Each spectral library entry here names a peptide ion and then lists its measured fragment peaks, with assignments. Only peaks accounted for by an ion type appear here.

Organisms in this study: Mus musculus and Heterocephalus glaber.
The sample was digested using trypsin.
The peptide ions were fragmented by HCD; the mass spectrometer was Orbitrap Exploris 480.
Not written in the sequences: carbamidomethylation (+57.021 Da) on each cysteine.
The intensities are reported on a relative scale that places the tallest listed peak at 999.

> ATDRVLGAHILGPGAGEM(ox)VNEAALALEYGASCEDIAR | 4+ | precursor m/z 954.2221
110.071 35 immonium H
136.076 195 immonium Y
157.134 72 internal AL-CO
175.120 98 y1
185.128 106 internal AL
221.093 35 internal YG
243.135 75 internal LE
244.093 104 internal NE
246.156 116 y2
256.164 40 internal AAL
268.167 38 internal LGP
297.119 34 internal NEA-H2O
315.130 116 internal NEA
359.240 164 y3
386.166 36 internal NEAA
461.251 97 b9++
474.270 110 y4
517.791 94 b10++
571.252 66 y10++
574.336 110 b11++
588.303 133 b18+++
602.844 68 b12++
603.319 117 y5
621.327 67 b19+++
656.376 55 b6
659.339 75 b20+++
659.675 106 b20+++ M+1
679.885 63 b14++
702.354 617 b21+++
715.405 156 b15++
726.033 180 b22+++
726.366 311 b22+++ M+1
749.710 119 b23+++
763.342 236 y6
784.434 68 b8
787.417 43 b24+++
808.433 182 b17++
850.371 449 y7
881.951 302 b18++
921.408 319 y8
922.976 35 b19-NH3++
931.484 363 b19++
978.434 999 y9
988.507 94 b20++
1034.568 125 b10
1053.025 173 b21++
1088.555 262 b22++
1115.567 107 b23-NH3++
1124.071 845 b23++
1141.494 654 y10
1147.668 151 b11
1180.612 191 b24++
1204.678 82 b12
1216.127 266 b25++
1252.541 45 y11-H2O
1270.543 399 y11
1337.192 83 b27++
1383.629 208 y12
1429.787 34 b15
1454.668 129 y13
Confidence in the match: 0.99